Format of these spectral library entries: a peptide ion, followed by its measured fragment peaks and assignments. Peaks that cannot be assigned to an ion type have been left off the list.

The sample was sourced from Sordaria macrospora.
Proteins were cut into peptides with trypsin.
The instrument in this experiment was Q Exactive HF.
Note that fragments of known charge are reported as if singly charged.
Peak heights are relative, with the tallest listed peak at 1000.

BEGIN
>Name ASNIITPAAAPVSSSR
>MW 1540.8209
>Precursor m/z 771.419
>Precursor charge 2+
pic 159.077 / 59 b2;
pic 175.120 / 61 y1;
pic 199.181 / 190 internal II-CO;
pic 227.174 / 57 internal II;
pic 255.108 / 39 b3-H2O;
pic 273.120 / 434 b3;
pic 315.167 / 48 internal SNI;
pic 341.183 / 66 internal TPAA;
pic 358.209 / 422 a4;
pic 386.203 / 393 b4;
pic 482.263 / 37 b5-NH3;
pic 615.304 / 36 y6-NH3;
pic 632.334 / 122 y6;
pic 703.372 / 42 y7;
pic 942.498 / 1000 y10;
pic 1043.545 / 413 y11;
pic 1156.631 / 256 y12
END
Probability: 99%